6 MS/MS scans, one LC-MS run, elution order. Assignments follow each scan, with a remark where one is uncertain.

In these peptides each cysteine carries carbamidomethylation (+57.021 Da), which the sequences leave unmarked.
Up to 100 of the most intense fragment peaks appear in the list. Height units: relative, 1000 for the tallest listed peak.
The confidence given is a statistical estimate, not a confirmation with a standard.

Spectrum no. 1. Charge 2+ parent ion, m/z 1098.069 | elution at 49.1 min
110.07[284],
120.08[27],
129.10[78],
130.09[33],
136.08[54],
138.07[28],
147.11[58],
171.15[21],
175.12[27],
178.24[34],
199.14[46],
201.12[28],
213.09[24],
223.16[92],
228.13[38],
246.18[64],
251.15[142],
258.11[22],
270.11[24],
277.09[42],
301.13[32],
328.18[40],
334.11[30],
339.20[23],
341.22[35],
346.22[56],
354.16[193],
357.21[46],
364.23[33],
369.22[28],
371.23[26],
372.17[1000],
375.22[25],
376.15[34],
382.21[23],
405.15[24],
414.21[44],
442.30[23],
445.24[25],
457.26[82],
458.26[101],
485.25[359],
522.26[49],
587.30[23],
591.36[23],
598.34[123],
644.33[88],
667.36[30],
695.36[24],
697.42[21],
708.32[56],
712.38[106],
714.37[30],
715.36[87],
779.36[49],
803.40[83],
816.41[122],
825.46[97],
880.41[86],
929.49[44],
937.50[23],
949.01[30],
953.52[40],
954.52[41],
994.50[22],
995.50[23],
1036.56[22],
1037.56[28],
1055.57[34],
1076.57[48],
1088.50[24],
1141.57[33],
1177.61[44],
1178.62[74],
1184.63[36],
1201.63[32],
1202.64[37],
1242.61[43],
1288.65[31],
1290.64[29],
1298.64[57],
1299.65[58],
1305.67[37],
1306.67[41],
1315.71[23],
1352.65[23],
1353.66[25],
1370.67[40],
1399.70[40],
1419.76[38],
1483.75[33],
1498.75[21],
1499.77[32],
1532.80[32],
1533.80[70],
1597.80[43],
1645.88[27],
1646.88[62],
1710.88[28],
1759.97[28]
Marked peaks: {"y1 +K": 147.11, "y2 +V": 246.18, "y3 +E": 375.22, "y4 +M[Oxidation]": 522.26, "y6 +GE": 708.32, "y7 +A": 779.36, "y8 +T": 880.41, "b3 +AYH": 372.17, "b4 +L": 485.25, "b5 +L": 598.34, "b6 +N": 712.38, "b7 +L": 825.46, "b8 +Q": 953.52, "b10 +TF": 1201.63, "y1-H2O": 129.10, "y1-NH3": 130.09, "y3-H2O": 357.21, "y4-CH4SO": 458.26, "y5-CH4SO": 587.30, "y6-CH4SO": 644.33, "y7-CH4SO": 715.36, "y8-CH4SO": 816.41, "y9-CH4SO": 929.49, "y10-CH4SO": 1076.57, "y11-CH4SO": 1177.61, "y12-CH4SO": 1305.67, "y14-CH4SO": 1532.80, "y15-CH4SO": 1645.88, "b3-H2O": 354.16, "b6-NH3": 695.36, "b9-H2O": 1036.56, "a4": 457.26, "int HL-CO": 223.16, "int LN": 228.13, "int HL": 251.15, "int AGE": 258.11, "int EM[Oxidation]": 277.09, "int YH": 301.13, "int GEM[Oxidation]": 334.11, "int LLN": 341.22, "int HLL": 364.23, "int M[Oxidation]EV": 376.15, "int AGEM[Oxidation]": 405.15, "int YHL": 414.21, "imm(H)": 110.07, "imm(F)": 120.08, "imm(Y)": 136.08, "b8 M+1": 954.52, "b9-H2O M+1": 1037.56, "y11-CH4SO M+1": 1178.62, "b10 M+1": 1202.64, "y12-CH4SO M+1": 1306.67, "y14-CH4SO M+1": 1533.80, "y15-CH4SO M+1": 1646.88}
Rank 1: AYHLLNLQTFITAGEM[Oxidation]EVK isolated at M+1
Estimated confidence: very likely
Competing matches: AYHLLNLQ[Deamidated]TFITAGEM[Oxidation]EVK, long shot
Bonds covered: 14 of 18

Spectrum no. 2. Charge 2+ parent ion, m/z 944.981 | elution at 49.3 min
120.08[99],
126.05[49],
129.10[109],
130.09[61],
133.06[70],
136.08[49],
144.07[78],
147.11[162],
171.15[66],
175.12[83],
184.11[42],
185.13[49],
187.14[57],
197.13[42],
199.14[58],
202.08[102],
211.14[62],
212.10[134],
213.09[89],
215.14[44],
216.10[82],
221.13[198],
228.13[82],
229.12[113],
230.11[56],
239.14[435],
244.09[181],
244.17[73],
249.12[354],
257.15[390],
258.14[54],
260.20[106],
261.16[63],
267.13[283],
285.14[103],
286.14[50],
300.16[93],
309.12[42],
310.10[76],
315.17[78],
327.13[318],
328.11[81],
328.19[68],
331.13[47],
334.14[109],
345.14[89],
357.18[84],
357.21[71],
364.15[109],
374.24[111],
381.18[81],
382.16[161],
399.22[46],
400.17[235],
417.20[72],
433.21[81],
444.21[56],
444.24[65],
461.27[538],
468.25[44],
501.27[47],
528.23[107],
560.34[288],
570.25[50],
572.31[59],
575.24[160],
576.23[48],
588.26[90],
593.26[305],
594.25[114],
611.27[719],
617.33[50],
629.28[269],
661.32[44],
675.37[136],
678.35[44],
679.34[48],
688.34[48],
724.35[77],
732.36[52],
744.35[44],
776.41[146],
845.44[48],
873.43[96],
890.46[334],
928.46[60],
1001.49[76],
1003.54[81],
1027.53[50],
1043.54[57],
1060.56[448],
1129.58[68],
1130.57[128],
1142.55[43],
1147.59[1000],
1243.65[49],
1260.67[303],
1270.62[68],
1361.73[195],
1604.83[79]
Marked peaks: {"y1 +K": 147.11, "y2 +L": 260.20, "y3 +N": 374.24, "y4 +S": 461.27, "y5 +V": 560.34, "y6 +D": 675.37, "y7 +T": 776.41, "y8 +N": 890.46, "y9 +L": 1003.54, "y10 +G": 1060.56, "y11 +S": 1147.59, "y12 +I": 1260.67, "y13 +T": 1361.73, "y15 +DQ": 1604.83, "b2 +[Acetyl]-EL": 285.14, "b3 +D": 400.17, "b4 +Q": 528.23, "b5 +T": 629.28, "y1-H2O": 129.10, "y1-NH3": 130.09, "y3-NH3": 357.21, "y4-NH3": 444.24, "y8-NH3": 873.43, "y10-NH3": 1043.54, "y11-H2O": 1129.58, "y11-NH3": 1130.57, "y12-NH3": 1243.65, "b2-H2O": 267.13, "b3-H2O": 382.16, "b5-H2O": 611.27, "b6-H2O": 724.35, "a1": 144.07, "a2": 257.15, "int TI-CO": 187.14, "int TI-H2O": 197.13, "int SN": 202.08, "int QT-H2O": 212.10, "int TI": 215.14, "int NT": 216.10, "int LN": 228.13, "int LD": 229.12, "int QT": 230.11, "int DQ": 244.09, "int ISG": 258.14, "int SNL": 315.17, "int DQT-H2O": 327.13, "int NTD": 331.13, "int DQT": 345.14, "int LDQ": 357.18, "int LNTD": 444.21}
Rank 1: [Acetyl]-ELDQTISGLNTDVSNLK
Estimated confidence: likely

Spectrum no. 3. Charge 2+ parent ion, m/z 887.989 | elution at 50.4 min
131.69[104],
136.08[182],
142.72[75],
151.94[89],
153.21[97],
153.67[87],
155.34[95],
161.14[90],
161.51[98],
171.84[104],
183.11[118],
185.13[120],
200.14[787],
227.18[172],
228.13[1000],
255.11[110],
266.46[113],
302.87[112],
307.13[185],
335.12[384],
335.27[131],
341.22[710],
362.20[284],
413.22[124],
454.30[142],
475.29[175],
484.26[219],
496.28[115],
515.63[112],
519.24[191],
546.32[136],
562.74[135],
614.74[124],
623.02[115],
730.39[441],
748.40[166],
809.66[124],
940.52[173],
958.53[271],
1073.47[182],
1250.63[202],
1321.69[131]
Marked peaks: {"y4": 362.20, "y5 +I": 475.29, "y6 +A": 546.32, "y7 +W[Oxidation]": 748.40, "y9 +PI": 958.53, "y11 +YE": 1250.63, "y12 +A": 1321.69, "b2 +NI": 228.13, "b3 +I": 341.22, "b4 +L": 454.30, "y7-H2O": 730.39, "y9-H2O": 940.52, "a2": 200.14, "int LA": 185.13, "int II": 227.18, "int PIW[Oxidation]": 413.22, "int PIW[Oxidation]A": 484.26, "imm(Y)": 136.08}
Rank 1: NIILAYEPIW[Oxidation]AIGTGK
Estimated confidence: likely

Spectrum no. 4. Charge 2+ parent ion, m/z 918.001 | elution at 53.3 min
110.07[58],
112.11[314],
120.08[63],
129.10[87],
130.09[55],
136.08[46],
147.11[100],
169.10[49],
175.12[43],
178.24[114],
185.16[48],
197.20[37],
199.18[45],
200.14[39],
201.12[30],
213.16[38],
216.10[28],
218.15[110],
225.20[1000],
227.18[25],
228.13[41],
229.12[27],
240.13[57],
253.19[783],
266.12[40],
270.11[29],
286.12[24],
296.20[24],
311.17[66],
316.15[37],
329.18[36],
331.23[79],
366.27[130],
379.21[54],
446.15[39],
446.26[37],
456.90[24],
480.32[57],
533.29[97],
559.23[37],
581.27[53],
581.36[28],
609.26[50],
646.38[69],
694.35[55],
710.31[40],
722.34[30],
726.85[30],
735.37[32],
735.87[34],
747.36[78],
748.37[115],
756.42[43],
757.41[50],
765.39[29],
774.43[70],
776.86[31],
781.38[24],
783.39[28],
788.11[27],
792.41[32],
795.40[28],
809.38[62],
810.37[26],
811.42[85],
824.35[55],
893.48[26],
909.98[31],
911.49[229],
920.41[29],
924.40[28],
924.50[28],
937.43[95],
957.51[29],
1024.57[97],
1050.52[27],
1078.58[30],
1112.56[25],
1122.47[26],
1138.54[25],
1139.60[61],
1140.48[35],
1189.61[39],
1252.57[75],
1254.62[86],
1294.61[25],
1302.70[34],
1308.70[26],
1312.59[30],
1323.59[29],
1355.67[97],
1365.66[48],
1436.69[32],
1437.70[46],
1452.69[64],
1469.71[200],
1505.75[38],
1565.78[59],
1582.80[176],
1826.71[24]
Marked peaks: {"y1 +K": 147.11, "y2 +A": 218.15, "y3 +L": 331.23, "y4 +D": 446.26, "y5 +S": 533.29, "y6 +I": 646.38, "y7 +Q": 774.43, "y8 +H": 911.49, "y9 +I": 1024.57, "y10 +D": 1139.60, "y11 +D": 1254.62, "y12 +T": 1355.67, "y13 +N": 1469.71, "y13++": 735.37, "y14 +L": 1582.80, "b2 +[Delta:H(2)C(2)]-LL": 253.19, "b3 +L": 366.27, "b4 +N": 480.32, "b5 +T": 581.36, "b7 +DD": 811.42, "b8 +I": 924.50, "b10 +HQ": 1189.61, "b11 +I": 1302.70, "y1-H2O": 129.10, "y1-NH3": 130.09, "y2-H2O": 200.14, "y2-NH3": 201.12, "y7-H2O": 756.42, "y7-NH3": 757.41, "y8-H2O": 893.48, "y13-NH3": 1452.69, "y13-NH3++": 726.85, "y14-NH3": 1565.78, "y14-NH3++": 783.39, "a1": 112.11, "a2": 225.20, "int LL-CO": 199.18, "int NT": 216.10, "int LL": 227.18, "int LN": 228.13, "int DI": 229.12, "int HQ": 266.12, "int LNT-H2O": 311.17, "int ISD": 316.15, "int LNT": 329.18, "int IHQ": 379.21, "int NTDD": 446.15, "imm(H)": 110.07, "y13++ M+1": 735.87}
Rank 1: [Delta:H(2)C(2)]-LLLNTDDIHQISDLAK
Estimated confidence: very likely
Bonds covered: 14 of 15

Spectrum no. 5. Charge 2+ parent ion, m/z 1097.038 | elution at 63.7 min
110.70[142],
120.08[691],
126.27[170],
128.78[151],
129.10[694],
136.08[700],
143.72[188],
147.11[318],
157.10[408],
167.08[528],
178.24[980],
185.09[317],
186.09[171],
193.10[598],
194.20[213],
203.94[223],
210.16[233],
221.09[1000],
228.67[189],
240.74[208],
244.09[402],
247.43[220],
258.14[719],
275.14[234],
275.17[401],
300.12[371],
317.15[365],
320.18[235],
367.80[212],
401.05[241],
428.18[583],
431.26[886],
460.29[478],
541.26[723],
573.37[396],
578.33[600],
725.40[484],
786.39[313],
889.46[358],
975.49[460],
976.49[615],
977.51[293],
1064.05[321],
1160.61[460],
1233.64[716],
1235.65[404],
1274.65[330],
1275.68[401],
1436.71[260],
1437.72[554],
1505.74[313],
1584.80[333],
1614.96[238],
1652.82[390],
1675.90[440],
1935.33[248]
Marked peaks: {"y1 +K": 147.11, "y4 +ANK": 460.29, "y5 +I": 573.37, "y10": 1275.68, "y12 +DD": 1505.74, "y13 +F": 1652.82, "b2 +[Acetyl]-AA": 185.09, "b3 +D": 300.12, "b4 +Q": 428.18, "b5 +L": 541.26, "y1-H2O": 129.10, "b2-H2O": 167.08, "a2": 157.10, "imm(F)": 120.08}
Rank 1: [Acetyl]-AADQLFDDFFFNFIANKK
Estimated confidence: very likely
Bonds covered: 9 of 17

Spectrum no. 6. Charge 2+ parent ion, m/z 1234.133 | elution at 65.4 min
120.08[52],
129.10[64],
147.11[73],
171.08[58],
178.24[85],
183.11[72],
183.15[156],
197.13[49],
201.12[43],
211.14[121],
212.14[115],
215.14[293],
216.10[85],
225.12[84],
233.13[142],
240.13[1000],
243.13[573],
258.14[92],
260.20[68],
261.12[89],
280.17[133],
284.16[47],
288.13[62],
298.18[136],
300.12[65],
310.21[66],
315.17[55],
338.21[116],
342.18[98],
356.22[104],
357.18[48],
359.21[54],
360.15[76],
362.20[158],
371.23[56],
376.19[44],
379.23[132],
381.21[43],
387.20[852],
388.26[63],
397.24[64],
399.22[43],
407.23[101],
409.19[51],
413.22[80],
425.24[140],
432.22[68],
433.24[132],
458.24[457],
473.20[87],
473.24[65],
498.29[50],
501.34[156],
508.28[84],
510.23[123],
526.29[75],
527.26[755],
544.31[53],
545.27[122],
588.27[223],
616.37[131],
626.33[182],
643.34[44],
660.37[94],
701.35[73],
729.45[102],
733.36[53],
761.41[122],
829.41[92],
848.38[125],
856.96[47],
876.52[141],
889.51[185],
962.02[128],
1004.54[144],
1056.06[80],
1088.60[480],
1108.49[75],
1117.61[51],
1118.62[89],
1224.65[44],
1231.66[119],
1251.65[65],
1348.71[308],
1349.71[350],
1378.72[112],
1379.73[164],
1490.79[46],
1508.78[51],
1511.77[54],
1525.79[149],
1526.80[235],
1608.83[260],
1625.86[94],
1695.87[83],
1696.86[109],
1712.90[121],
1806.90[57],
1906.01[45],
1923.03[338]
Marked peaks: {"y1 +K": 147.11, "y2 +L": 260.20, "y3 +Q": 388.26, "y4 +L": 501.34, "y5 +D": 616.37, "y6 +L": 729.45, "y7 +F": 876.52, "y9 +PD": 1088.60, "y10 +Y": 1251.65, "y10++": 626.33, "y11 +P": 1348.71, "y12 +Y": 1511.77, "y13 +P": 1608.83, "y14 +S": 1695.87, "b2 +[Delta:H(2)C(2)]-VN": 240.13, "b3 +F": 387.20, "b4 +A": 458.24, "b5 +S": 545.27, "y1-H2O": 129.10, "y3-NH3": 371.23, "y15-NH3": 1806.90, "b5-H2O": 527.26, "a2": 212.14, "a3": 359.21, "int QS": 216.10, "int PY-CO": 233.13, "int ASV": 258.14, "int PY": 261.12, "int SVQ": 315.17, "int DLQ": 357.18, "int PDF": 360.15, "int DFL": 376.19, "int PYPD": 473.20, "int PDFL": 473.24, "int PDFLD": 588.27, "int PDFLDL": 701.35, "int PYPDFL": 733.36, "imm(F)": 120.08, "y11 M+1": 1349.71}
Rank 1: [Delta:H(2)C(2)]-VNFASVQSPYPYPDFLDLQLK
Estimated confidence: very likely
Bonds covered: 17 of 20

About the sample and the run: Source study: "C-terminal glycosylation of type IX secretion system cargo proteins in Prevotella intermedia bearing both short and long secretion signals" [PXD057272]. The origin of the sample is Prevotella intermedia ATCC 25611 = DSM 20706. Anaerobic culture 24 h; membrane, vesicle and culture fluid fractions; partial TFMS deglycosylation; SDS-PAGE into 12 gel segments, in-gel trypsin digestion; nanoLC-MS/MS on Orbitrap Fusion Lumos with FAIMS (-25/-45 V), HCD and targeted CID. Sample details: strain: ATCC 25611; medium: brain-heart infusion and tryptic soy broth with hemin, vitamin K and cysteine; time: 24 h growth. The protein sample was treated with trypsin for digestion. Note that the instrument was Orbitrap Fusion Lumos.